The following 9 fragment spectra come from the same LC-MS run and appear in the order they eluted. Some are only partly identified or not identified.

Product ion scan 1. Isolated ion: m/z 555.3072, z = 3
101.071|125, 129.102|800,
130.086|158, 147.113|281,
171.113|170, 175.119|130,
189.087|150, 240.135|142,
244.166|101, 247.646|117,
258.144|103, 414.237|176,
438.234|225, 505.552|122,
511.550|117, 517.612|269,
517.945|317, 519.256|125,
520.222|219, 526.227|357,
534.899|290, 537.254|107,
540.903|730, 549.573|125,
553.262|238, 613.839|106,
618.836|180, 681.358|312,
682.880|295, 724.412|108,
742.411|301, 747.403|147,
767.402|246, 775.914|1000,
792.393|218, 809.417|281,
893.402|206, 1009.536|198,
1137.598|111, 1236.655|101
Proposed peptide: IGEKVQSIQKDYQK, probability 99%
Error: +3.4 ppm; Explained intensity: 67%; Protein: Alkyl hydroperoxide reductase/ Thiol specific antioxidant/ Mal allergen (Celly_2819, F0RBI6); Stretches of unproven order: Y12-Q13
Peak labels: 101.071 immonium Q, 129.102 y1-H2O+, 130.086 y1-NH3+, 147.113 y1+, 171.113 b2+, 258.144 y2-NH3+, 414.237 int. GEKV, 438.234 y3+, 517.612 y13+++, 517.945 y13+++ iso1, 553.262 y4+, 613.839 b11++, 618.836 y10++, 681.358 y5+, 682.880 y11++, 742.411 b7+, 747.403 y12++, 767.402 y13-NH3++, 775.914 y13++, 792.393 y6-NH3+, 809.417 y6+, 1009.536 y8+, 1137.598 y9+, 1236.655 y10+

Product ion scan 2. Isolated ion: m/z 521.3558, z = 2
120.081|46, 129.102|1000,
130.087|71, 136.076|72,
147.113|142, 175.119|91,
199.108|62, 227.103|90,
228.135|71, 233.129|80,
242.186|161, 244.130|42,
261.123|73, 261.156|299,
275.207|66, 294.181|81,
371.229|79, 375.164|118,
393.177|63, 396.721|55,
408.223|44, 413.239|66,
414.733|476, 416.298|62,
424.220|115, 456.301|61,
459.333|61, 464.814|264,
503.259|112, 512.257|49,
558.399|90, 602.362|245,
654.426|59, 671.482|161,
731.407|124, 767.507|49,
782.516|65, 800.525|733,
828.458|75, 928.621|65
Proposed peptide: LKEIVALKK, probability 99%
Error: +1.2 ppm; Explained intensity: 56%; Protein: 8-amino-7-oxononanoate synthase (Celly_2722, F0RAH6); Stretches of unproven order: none
Peak labels: 129.102 y1-H2O+, 130.087 y1-NH3+, 147.113 y1+, 242.186 b2+, 275.207 y2+, 371.229 b3+, 413.239 int. EIVA, 456.301 y8-NH3++, 459.333 y4+, 464.814 y8++, 558.399 y5+, 654.426 b6+, 671.482 y6+, 767.507 b7+, 782.516 y7-H2O+, 800.525 y7+, 928.621 y8+

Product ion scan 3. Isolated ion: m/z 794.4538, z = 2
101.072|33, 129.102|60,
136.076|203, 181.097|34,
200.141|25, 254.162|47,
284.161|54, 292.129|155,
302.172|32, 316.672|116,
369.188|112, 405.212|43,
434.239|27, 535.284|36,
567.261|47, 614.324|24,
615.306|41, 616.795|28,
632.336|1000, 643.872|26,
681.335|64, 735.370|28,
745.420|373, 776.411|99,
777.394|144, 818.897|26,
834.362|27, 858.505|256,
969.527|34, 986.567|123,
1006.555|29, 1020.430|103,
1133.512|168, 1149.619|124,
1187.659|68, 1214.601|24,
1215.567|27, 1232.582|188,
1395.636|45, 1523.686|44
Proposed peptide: STLVNTIDKELNIK, probability 60%
Peak labels: 129.102 y1-H2O+, 284.161 b3-H2O+, 302.172 b3+, 643.872 y11++, 1187.659 y10+
Looks chimeric with: AKDFNEEGELVYQIIPTTTGR, charge 3, m/z 794.41; its peaks: 200.141 b2+, 434.239 y4+, 535.284 y5+, 632.336 y6+, 745.420 y7+, 834.362 b7+, 858.505 y8+, 986.567 y9+, 1020.430 b9+, 1133.512 b10+, 1149.619 y10+, 1232.582 b11+, 1395.636 b12+

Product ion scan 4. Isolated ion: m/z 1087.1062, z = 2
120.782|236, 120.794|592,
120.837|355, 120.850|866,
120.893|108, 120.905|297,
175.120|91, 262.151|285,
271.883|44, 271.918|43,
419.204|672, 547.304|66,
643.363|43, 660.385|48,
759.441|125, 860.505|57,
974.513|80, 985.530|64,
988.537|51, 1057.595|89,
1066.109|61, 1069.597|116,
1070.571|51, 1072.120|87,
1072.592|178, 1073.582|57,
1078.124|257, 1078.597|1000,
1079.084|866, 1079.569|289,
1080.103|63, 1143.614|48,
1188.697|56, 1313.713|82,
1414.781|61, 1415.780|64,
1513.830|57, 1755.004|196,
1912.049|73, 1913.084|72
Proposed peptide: RFDKISIGLASPEAILAESR, probability 99%
Error: +3.5 ppm; Explained intensity: 42%; Protein: DNA-directed RNA polymerase subunit beta' (rpoC, F0RA29); Stretches of unproven order: R1-D3, S6-I7, G8-L9, A10-S11, A14-E18
Peak labels: 175.120 y1+, 262.151 y2+, 419.204 b3+, 547.304 b4+, 643.363 b12++, 660.385 b5+, 759.441 y7+, 860.505 b7+, 985.530 y9+, 1078.124 parent-H2O++, 1078.597 parent-NH3++, 1143.614 y11+, 1188.697 b11+, 1313.713 y13+, 1414.781 b13+, 1415.780 b13+ iso1, 1513.830 y15+, 1755.004 y17+, 1912.049 b18+

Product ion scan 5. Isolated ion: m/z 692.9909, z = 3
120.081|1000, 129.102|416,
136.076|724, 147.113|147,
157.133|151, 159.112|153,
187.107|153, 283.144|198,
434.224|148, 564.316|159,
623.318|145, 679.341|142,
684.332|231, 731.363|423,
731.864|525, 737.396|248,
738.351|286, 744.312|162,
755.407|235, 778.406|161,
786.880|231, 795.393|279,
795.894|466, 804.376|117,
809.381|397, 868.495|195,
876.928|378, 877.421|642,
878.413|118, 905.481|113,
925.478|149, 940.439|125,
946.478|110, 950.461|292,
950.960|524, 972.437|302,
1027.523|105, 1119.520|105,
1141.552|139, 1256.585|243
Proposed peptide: TGANEAAEITFYADTNFGGK, probability 90%
Error: +3.5 ppm; Explained intensity: 37%; Protein: Asparagine synthetase B (Celly_2289, F0RGB8); Stretches of unproven order: T1-E8, I9-T10, T15-G19
Peak labels: 120.081 immonium F, 129.102 y1-H2O+, 136.076 immonium Y, 147.113 y1+, 187.107 y2-NH3+, 623.318 y6+, 738.351 y7+, 744.312 b8+, 809.381 y8+, 940.439 b10-H2O+, 972.437 y9+, 1119.520 y10+

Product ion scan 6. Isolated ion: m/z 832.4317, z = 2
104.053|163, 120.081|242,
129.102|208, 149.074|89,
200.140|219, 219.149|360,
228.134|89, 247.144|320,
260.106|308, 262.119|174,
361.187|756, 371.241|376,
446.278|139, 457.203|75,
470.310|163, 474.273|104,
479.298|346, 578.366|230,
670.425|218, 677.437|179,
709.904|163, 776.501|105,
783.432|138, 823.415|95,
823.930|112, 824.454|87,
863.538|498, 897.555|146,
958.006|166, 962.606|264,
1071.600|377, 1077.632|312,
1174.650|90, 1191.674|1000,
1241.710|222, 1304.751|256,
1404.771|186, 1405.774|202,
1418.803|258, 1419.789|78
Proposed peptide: MQYGIC[+71.0371]NLSIVPVR, probability 90%
Protein: NLP/P60 protein (Celly_2416, F0RHG7)
Peak labels: 104.053 immonium M, 260.106 b2+, 371.241 y3+, 470.310 y4+, 670.425 y6+, 823.930 parent-NH3++, 897.555 y8+, 1071.600 y9+, 1241.710 y11+, 1404.771 y12+, 1405.774 y12+ iso1
Looks chimeric with: VFNINDVSVVVGFKK, charge 2, m/z 832.97; its peaks: 247.144 b2+, 361.187 b3+, 474.273 b4+, 479.298 y4+, 578.366 y5+, 677.437 y6+, 776.501 y7+, 863.538 y8+, 962.606 y9+, 1077.632 y10+, 1191.674 y11+, 1304.751 y12+, 1418.803 y13+

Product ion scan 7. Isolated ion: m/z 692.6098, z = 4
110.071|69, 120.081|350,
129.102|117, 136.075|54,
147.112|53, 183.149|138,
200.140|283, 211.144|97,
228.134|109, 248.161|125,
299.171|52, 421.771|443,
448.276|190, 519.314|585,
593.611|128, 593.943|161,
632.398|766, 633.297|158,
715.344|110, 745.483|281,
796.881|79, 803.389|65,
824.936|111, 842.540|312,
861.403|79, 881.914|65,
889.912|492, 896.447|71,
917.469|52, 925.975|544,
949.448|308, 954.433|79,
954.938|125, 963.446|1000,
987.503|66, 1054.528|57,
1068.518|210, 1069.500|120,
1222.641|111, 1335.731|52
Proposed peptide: DKTKQDWINYHYEGFPLIASLTK, probability 99%
Error: +3.0 ppm; Explained intensity: 74%; Protein: Gliding motility-associated protein GldM (Celly_0757, F0RCB2); Stretches of unproven order: D1-H11, S20-L21
Peak labels: 110.071 immonium H, 120.081 immonium F, 129.102 y1-H2O+, 136.075 immonium Y, 147.112 y1+, 183.149 int. PL-CO, 211.144 int. PL, 228.134 b4-H2O++, 248.161 y2+, 421.771 y8++, 448.276 y4+, 519.314 y5+, 593.611 b14+++, 593.943 b14+++ iso1, 632.398 y6+, 715.344 b11++, 745.483 y7+, 796.881 b12++, 842.540 y8+, 861.403 b13++, 889.912 b14++, 954.433 b15-H2O++, 954.938 b15-NH3++, 963.446 b15++, 1068.518 b17++

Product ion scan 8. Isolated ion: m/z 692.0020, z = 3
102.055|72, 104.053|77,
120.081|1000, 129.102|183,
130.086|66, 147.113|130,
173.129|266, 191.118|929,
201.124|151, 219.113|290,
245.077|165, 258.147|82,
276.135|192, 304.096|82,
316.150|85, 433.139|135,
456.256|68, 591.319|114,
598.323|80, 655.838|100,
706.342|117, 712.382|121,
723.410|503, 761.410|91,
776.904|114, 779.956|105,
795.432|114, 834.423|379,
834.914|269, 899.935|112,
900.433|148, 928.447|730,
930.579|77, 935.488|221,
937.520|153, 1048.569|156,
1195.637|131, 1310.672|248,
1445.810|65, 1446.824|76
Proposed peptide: AFGMDEIDFLTKDMALEK, probability 99%
Error: +2.1 ppm; Explained intensity: 71%; Protein: Hydrolase of the alpha/beta superfamily protein (Celly_1054, F0RES8); Stretches of unproven order: A1-F2, M4-D5, T11-K12, M14-L16
Peak labels: 102.055 immonium E, 104.053 immonium M, 120.081 immonium F, 129.102 y1-H2O+, 130.086 y1-NH3+, 147.113 y1+, 191.118 a2+, 219.113 b2+, 245.077 int. DE, 258.147 y2-H2O+, 276.135 b3+, 304.096 int. GMD, 433.139 int. GMDE, 591.319 y5+, 598.323 y10++, 655.838 y11++, 706.342 y6+, 712.382 y12++, 776.904 y13++, 899.935 b16++, 900.433 b16++ iso1, 928.447 y16++, 935.488 y8+, 1048.569 y9+, 1195.637 y10+, 1310.672 y11+

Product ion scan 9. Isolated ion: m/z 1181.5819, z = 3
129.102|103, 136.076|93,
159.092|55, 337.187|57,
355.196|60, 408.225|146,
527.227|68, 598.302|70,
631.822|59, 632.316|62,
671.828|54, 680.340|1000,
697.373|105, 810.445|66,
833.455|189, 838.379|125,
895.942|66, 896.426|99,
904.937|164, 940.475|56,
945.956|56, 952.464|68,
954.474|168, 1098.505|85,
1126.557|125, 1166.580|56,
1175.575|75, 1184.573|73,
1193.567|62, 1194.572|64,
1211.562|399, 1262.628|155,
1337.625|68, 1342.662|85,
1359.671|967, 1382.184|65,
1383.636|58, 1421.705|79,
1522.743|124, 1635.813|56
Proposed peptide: EETNLHNPYLPIGSWGVLYPPNSMPNTIFNK, probability 90%
Error: -2.9 ppm; Explained intensity: 86%; Protein: Zn-dependent alcohol dehydrogenase, class III (Celly_0080, F0RFH3); Stretches of unproven order: E1-N7, P8-Y9, P11-I12, G13-G16, P21-M24, P25-I28, F29-K31
Peak labels: 129.102 y1-H2O+, 136.076 immonium Y, 159.092 immonium W, 355.196 int. PIGS, 408.225 y3+, 527.227 int. PPNSM, 598.302 int. PIGSWG, 631.822 y11++, 671.828 y12-NH3++, 680.340 y12++, 833.455 y7+, 838.379 b7+, 895.942 b16-H2O++, 896.426 b16-NH3++, 904.937 b16++, 945.956 b17-NH3++, 954.474 b17++, 1098.505 b9+, 1166.580 y21++, 1175.575 parent-H2O+++, 1193.567 b10-H2O+, 1194.572 b10-H2O+ iso1, 1211.562 b10+, 1262.628 y11+, 1342.662 y12-NH3+, 1359.671 y12+, 1421.705 b12+, 1522.743 y13+, 1635.813 y14+

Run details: Species listed for the study: Cellulophaga lytica and Pseudosulfitobacter pseudonitzschiae. The sample: material: cells from agar colonies; medium: RMAR agar (1.2% agar). The protein sample was treated with trypsin for digestion. How were the spectra acquired? On Orbitrap Exploris 480, using HCD.